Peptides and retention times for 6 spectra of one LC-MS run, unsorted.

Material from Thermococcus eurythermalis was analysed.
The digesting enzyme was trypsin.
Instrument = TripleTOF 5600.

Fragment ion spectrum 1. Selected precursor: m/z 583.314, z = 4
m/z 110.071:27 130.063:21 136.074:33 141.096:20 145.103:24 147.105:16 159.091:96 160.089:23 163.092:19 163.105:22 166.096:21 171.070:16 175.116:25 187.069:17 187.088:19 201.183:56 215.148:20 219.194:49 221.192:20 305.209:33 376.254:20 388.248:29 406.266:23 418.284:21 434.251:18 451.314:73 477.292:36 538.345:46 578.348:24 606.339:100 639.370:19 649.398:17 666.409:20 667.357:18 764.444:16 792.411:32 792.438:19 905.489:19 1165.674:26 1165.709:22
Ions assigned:
y1 +K[iTRAQ8plex]: 451.314
y2 +S: 538.345
y3 +Q: 666.409
b1 +[iTRAQ8plex]-T: 406.266
b2 +A: 477.292
b3 +E: 606.339
b4 +W: 792.411
b5 +L: 905.489
a3: 578.348
imm(W): 159.091
cleaved tag: 305.209
Possible identities:
#1 [iTRAQ8plex]-TAEWLGELSTSNAQSK[iTRAQ8plex] | 0.99
RT (min): 31.1

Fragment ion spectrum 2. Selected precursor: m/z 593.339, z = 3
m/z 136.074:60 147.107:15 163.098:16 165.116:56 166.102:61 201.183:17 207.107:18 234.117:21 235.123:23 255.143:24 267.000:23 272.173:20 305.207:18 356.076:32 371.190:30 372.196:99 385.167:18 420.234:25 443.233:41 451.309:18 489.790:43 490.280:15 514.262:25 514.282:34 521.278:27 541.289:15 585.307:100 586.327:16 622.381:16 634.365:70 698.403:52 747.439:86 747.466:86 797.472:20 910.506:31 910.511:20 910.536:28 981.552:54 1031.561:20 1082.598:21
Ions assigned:
y2 +PR: 272.173
y4 +GN: 443.233
y5 +A: 514.282
y6 +A: 585.307
y7 +I: 698.403
y8 +V: 797.472
y10 +YA: 1031.561
b1 +[iTRAQ8plex]-D: 420.234
b2 +T: 521.278
b3 +L: 634.365
b4 +L: 747.466
b5 +Y: 910.511
b6 +A: 981.552
y2-NH3: 255.143
imm(Y): 136.074
Possible identities:
#1 [iTRAQ8plex]-DTLLYAVIAAGNPR | 0.99
RT (min): 42.4

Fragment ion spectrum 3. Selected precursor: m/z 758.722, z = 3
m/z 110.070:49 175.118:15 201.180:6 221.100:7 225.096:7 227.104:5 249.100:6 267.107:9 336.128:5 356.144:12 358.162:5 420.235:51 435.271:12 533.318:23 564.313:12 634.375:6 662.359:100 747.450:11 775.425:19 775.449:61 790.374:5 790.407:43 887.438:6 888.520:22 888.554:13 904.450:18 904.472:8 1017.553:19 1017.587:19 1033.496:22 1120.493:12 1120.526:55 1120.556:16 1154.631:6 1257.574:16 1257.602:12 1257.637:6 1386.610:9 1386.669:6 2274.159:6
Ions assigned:
y1 +R: 175.118
y3 +FL: 435.271
y4 +E: 564.313
y6 +PE: 790.407
y7 +N: 904.450
y8 +E: 1033.496
y9 +S: 1120.526
y10 +H: 1257.574
y11 +E: 1386.610
b1 +[iTRAQ8plex]-D: 420.235
b2 +I: 533.318
b3 +E: 662.359
b4 +L: 775.449
b5 +I: 888.520
b6 +E: 1017.587
b7 +H: 1154.631
y7-NH3: 887.438
a3: 634.375
a4: 747.450
p: 2274.159
HS internal: 225.096
PE internal: 227.104
EH internal: 267.107
PEE internal: 356.144
imm(H): 110.070
Possible identities:
#1 [iTRAQ8plex]-DIELIEHSENPEEFLR | 0.99
RT (min): 34.6

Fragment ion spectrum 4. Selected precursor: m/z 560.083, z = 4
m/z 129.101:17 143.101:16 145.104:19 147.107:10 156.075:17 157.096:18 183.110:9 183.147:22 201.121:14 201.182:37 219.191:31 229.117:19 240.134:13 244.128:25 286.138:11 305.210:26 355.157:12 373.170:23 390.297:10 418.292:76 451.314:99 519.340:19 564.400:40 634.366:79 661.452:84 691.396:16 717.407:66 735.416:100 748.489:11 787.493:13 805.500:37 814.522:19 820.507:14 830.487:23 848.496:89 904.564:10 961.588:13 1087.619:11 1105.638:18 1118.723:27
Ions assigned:
y1 +K[iTRAQ8plex]: 451.314
y2 +L: 564.400
y3 +P: 661.452
y4 +S: 748.489
y5 +G: 805.500
y6 +V: 904.564
b1 +[iTRAQ8plex]-L: 418.292
b2 +T: 519.340
b3 +D: 634.366
b4 +T: 735.416
b5 +L: 848.496
b6 +I: 961.588
b8 +SG: 1105.638
y5-H2O: 787.493
b4-H2O: 717.407
b5-H2O: 830.487
b8-H2O: 1087.619
a1: 390.297
a5: 820.507
GV-CO internal: 129.101
GV internal: 157.096
IS-H2O internal: 183.110
IS internal: 201.121
VE internal: 229.117
SGV internal: 244.128
GVE internal: 286.138
SGVE internal: 373.170
cleaved tag: 305.210
Possible identities:
#1 [iTRAQ8plex]-LTDTLISGVEVGSPLK[iTRAQ8plex] | 0.99
RT (min): 38.2

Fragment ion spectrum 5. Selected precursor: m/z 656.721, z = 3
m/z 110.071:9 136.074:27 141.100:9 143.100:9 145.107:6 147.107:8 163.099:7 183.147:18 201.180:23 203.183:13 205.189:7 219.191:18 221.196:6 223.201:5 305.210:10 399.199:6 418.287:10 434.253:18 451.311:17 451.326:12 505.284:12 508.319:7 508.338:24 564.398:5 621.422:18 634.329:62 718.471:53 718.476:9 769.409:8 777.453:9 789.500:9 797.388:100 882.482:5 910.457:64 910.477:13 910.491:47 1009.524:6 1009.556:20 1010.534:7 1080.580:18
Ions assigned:
y1 +K[iTRAQ8plex]: 451.311
y2 +G: 508.338
y3 +L: 621.422
y4 +P: 718.476
y5 +A: 789.500
b1 +[iTRAQ8plex]-E: 434.253
b2 +A: 505.284
b3 +E: 634.329
b4 +Y: 797.388
b5 +L: 910.477
b6 +V: 1009.556
b7 +A: 1080.580
a5: 882.482
imm(Y): 136.074
cleaved tag: 305.210
Possible identities:
#1 [iTRAQ8plex]-EAEYLVAVAPLGK[iTRAQ8plex] | 0.99
RT (min): 33.3

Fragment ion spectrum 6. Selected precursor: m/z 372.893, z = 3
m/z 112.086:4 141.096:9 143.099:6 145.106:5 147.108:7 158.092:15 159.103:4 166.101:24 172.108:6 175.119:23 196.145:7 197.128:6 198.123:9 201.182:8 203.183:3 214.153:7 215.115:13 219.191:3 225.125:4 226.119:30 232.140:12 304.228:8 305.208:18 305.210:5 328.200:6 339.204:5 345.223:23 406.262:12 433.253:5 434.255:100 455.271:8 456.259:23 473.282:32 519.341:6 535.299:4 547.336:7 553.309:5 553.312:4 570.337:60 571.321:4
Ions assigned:
y1 +R: 175.119
y2 +G: 232.140
y3 +L: 345.223
y4 +Q: 473.282
y5 +P: 570.337
b1 +[iTRAQ8plex]-E: 434.255
b2 +I: 547.336
y1-NH3: 158.092
y2-NH3: 215.115
y3-NH3: 328.200
y4-H2O: 455.271
y4-NH3: 456.259
y5-NH3: 553.309
a1: 406.262
a2: 519.341
PQ-CO internal: 198.123
PQ internal: 226.119
IPQ internal: 339.204
imm(R-NH3): 112.086
cleaved tag: 305.210
Possible identities:
#1 [iTRAQ8plex]-EIPQLGR | 0.99
RT (min): 18.5